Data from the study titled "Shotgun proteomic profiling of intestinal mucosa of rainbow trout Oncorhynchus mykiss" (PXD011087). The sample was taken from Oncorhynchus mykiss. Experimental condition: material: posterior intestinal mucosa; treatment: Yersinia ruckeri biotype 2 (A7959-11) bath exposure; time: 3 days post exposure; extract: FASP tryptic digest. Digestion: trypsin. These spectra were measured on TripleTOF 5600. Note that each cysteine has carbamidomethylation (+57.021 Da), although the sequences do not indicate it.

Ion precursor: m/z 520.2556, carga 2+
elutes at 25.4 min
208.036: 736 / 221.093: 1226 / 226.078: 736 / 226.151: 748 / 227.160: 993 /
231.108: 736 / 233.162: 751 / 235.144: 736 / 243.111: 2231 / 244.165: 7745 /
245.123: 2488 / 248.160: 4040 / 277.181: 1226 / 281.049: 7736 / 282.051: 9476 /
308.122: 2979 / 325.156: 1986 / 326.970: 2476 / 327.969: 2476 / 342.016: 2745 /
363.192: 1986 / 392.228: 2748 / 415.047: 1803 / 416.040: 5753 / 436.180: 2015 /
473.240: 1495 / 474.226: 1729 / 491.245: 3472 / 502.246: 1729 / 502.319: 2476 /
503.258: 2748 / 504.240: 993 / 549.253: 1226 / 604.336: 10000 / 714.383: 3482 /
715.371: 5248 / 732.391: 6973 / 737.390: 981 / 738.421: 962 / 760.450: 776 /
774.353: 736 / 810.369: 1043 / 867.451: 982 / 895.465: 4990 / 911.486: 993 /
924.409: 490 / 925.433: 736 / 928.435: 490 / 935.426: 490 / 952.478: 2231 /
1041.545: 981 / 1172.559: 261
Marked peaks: 248.16: y2, 363.19: y3, 491.25: y4, 604.34: y5, 732.39: y6, 895.47: y7, 952.48: y8, 308.12: b3, 436.18: b4, 473.24: y4-H2O, 474.23: y4-NH3, 714.38: y6-H2O, 715.37: y6-NH3, 774.35: b7-H2O, 221.09: internal GY
Best candidate: SGYQLQDTK
Estimated probability: 0.99
Modified residues: none | Matched intensity: 41% | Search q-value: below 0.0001 | Order not fixed by the main ion series: T8-K9